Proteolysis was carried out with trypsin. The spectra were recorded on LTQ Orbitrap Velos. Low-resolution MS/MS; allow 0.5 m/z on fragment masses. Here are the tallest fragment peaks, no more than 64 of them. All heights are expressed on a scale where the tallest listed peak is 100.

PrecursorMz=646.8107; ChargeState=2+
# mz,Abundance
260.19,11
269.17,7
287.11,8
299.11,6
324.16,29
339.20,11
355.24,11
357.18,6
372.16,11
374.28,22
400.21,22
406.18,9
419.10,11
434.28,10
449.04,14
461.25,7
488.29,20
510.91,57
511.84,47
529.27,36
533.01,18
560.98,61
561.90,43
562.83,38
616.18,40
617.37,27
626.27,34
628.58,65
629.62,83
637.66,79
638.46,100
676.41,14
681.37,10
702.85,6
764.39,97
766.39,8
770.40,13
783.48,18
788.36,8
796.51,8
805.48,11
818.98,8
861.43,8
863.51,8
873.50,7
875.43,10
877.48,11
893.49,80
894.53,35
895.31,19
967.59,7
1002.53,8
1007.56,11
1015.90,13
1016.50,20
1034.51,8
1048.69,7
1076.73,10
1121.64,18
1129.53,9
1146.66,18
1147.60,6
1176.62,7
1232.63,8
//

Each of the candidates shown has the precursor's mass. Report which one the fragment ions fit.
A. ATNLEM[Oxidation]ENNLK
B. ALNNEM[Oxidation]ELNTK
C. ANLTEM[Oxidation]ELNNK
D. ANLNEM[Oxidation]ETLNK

Option A.

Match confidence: 99%
Marked peaks:
y6	764.39
y7	893.49
prec-H2O^2+	637.66
y9^2+	560.98
b5	529.27
y7 iso1	894.53
y5	617.37
y3	374.28
b4	400.21
y4	488.29
b9-NH3	1016.50
b10	1146.66
b6	676.41
y2	260.19
a4	372.16
b7	805.48
y7-H2O	875.43
b10-NH3	1129.53
b7-NH3	788.36
b3	287.11
b3-H2O	269.17
y3-NH3	357.18
b10 iso1	1147.60